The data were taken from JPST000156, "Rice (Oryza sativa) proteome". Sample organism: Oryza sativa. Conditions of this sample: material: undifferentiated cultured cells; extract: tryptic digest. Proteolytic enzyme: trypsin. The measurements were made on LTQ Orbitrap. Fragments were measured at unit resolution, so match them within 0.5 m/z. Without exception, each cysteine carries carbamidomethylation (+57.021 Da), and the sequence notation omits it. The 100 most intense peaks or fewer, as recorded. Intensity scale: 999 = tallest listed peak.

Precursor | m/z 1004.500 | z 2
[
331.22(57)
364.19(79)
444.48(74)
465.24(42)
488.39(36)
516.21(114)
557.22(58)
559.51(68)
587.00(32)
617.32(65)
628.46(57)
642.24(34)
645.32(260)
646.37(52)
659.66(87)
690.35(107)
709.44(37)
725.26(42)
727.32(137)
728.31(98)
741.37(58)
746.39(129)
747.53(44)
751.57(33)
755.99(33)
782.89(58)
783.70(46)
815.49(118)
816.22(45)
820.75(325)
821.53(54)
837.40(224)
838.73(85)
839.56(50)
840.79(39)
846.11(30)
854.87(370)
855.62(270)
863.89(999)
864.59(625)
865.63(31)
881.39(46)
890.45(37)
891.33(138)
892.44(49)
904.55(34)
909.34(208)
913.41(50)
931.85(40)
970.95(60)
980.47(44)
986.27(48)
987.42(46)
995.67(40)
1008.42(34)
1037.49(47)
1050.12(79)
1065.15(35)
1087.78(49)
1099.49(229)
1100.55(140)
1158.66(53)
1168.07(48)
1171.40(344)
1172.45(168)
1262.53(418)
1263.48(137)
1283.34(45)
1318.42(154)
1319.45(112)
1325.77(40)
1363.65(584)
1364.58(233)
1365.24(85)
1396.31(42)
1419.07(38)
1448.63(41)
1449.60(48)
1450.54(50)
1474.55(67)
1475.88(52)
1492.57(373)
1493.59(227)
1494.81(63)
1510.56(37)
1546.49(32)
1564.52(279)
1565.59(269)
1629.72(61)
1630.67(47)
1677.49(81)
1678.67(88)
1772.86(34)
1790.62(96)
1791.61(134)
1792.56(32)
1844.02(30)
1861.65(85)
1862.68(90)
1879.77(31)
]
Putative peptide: (pyro)-QAVPHETYVYFMDLLAK, firm, 99%
Elemental formula: C95H138N20O26S | Theoretical neutral mass: 2006.9812 Da | Intensity explained: 66% | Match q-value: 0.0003 | Observed mass: 2006.985 Da | Residues the ladder does not order: Q1-A2
Labelled peaks: 331.22: y3 | 690.35: y6 | 837.40: y7 | 1099.49: y9 | 1262.53: y10 | 1363.65: y11 | 1492.57: y12 | 1629.72: y13 | 815.49: y13(2+) | 863.89: y14(2+) | 913.41: y15(2+) | 516.21: b5 | 645.32: b6 | 746.39: b7 | 909.34: b8 | 1008.42: b9 | 1171.40: b10 | 1318.42: b11 | 659.66: b11(2+) | 1449.60: b12 | 1564.52: b13 | 1677.49: b14 | 1790.62: b15 | 1861.65: b16 | 1474.55: y12-H2O | 854.87: y14-H2O(2+) | 1879.77: y16-NH3 | 891.33: b8-H2O | 1546.49: b13-H2O | 1772.86: b15-H2O | 617.32: a6 | 881.39: a8 | 980.47: a9 | 646.37: b6 13C | 747.53: b7 13C | 1100.55: y9 13C | 1172.45: b10 13C | 1263.48: y10 13C | 1319.45: b11 13C | 1364.58: y11 13C | 1450.54: b12 13C | 1493.59: y12 13C | 1565.59: b13 13C | 1630.67: y13 13C | 1678.67: b14 13C | 1862.68: b16 13C